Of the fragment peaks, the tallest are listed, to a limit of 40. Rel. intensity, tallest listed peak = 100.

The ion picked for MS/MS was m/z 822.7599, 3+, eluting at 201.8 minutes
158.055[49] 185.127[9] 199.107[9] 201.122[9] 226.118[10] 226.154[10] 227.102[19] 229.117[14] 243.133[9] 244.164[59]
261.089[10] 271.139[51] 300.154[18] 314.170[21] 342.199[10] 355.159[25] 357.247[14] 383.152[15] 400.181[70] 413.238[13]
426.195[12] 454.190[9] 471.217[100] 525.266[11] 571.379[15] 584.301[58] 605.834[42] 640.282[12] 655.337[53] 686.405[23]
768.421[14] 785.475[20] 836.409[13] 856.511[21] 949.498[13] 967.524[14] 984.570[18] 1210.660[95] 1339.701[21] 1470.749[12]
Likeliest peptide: (carb)-NLEALALDLMEPEQAVDLTLPK
Confidence in the match: 0.99
Modified residues: carbamylation on the N-terminus
Cleavages seen: 17 of 21
Protein's organism: Homo sapiens
Neutral mass: 2465.258 Da
Assigned peaks: {"158.06": "b1", "185.13": "int AL", "199.11": "int EP-CO", "201.12": "int LD-CO", "226.15": "y2-H2O", "227.10": "int EP", "229.12": "int LD", "243.13": "int LE", "244.16": "y2", "261.09": "int ME", "271.14": "b2", "300.15": "int ALD", "314.17": "int LEA", "342.20": "int LDL", "355.16": "int PEQ", "357.25": "y3", "383.15": "b3-NH3", "400.18": "b3", "413.24": "int LALD", "426.20": "int PEQA", "454.19": "b4-NH3", "471.22": "b4", "525.27": "int PEQAV", "571.38": "y5", "584.30": "b5", "605.83": "y11^2", "655.34": "b6", "686.41": "y6", "768.42": "b7", "785.48": "y7", "856.51": "y8", "984.57": "y9", "1210.66": "y11", "1339.70": "y12", "1470.75": "y13"}

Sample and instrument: The sample derives from Homo sapiens. Sample details: run type: fraction series; strain: HEK293; material: cells; dose: 1 mg peptide; fraction: 01. Enzymatic digestion was performed using trypsin. Fragmentation = HCD.